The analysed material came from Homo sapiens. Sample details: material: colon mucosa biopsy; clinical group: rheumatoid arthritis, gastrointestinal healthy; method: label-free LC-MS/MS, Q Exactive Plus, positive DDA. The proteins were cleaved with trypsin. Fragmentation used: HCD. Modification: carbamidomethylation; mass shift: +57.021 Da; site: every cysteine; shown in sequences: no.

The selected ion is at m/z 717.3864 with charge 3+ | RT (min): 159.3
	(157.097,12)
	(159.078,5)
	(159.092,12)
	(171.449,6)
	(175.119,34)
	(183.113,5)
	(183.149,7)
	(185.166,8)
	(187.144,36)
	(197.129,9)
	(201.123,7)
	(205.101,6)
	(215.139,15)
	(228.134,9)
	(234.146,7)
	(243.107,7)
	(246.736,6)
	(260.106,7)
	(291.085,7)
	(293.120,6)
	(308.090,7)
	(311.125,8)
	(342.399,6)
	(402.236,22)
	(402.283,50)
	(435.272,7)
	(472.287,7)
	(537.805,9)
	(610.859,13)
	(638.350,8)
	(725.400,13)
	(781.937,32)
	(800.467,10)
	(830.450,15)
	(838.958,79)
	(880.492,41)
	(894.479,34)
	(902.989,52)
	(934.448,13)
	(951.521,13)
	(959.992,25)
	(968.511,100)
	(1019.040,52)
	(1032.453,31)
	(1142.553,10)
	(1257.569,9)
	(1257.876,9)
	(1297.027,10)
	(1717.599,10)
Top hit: LTMQNLNDRLASYLDKVR
Confidence: 0.50
Next best: ITMQNLNDRLASYLDKVR, 0.50
Neutral mass: 2149.137 Da
Fragment annotation (top candidate):
y16^2: 968.511
y14^2: 838.958
y17^2: 1019.040
y15^2: 902.989
y3: 402.283
y7: 880.492
a2: 187.144
y15-NH3^2: 894.479
y1: 175.119
y13^2: 781.937
y16-NH3^2: 959.992
b2: 215.139
y14-NH3^2: 830.450
y8: 951.521
y10^2: 610.859
y12^2: 725.400
b2-H2O: 197.129
int(NL): 228.134
int(QN): 243.107
int(MQ): 260.106
int(AS): 159.078